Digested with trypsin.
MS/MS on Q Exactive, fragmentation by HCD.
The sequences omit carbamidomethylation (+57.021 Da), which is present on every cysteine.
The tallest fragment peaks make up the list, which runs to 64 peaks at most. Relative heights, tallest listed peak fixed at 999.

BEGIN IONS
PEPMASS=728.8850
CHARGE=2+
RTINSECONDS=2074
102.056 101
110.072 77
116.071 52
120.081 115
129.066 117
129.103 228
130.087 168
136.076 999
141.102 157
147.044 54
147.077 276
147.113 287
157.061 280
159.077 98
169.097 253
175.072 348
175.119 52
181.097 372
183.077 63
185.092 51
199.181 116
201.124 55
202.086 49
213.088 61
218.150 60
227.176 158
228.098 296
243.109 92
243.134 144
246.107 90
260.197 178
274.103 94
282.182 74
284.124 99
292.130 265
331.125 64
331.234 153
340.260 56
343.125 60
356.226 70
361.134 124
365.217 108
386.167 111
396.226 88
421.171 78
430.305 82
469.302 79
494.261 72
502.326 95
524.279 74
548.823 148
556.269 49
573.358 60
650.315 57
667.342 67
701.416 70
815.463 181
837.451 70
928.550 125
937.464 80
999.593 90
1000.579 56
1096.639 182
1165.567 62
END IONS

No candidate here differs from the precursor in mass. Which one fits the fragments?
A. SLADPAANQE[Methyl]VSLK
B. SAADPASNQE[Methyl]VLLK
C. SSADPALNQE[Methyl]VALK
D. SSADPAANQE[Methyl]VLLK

C, SSADPALNQE[Methyl]VALK.

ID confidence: 90%
Identified fragments: 129.10 is y1-H2O, 130.09 is y1-NH3, 147.08 is a2, 147.11 is y1, 157.06 is b2-H2O, 175.07 is b2, 228.10 is b3-H2O, 246.11 is b3, 260.20 is y2, 274.10 is internal SAD, 282.18 is internal PAL, 284.12 is internal ADP, 331.23 is y3, 343.13 is b4-H2O, 361.13 is b4, 386.17 is internal NQE[Methyl], 396.23 is internal PALN, 430.31 is y4, 524.28 is internal PALNQ, 548.82 is y10++, 573.36 is y5, 667.34 is internal PALNQE[Methyl], 701.42 is y6, 815.46 is y7, 928.55 is y8, 999.59 is y9, 1096.64 is y10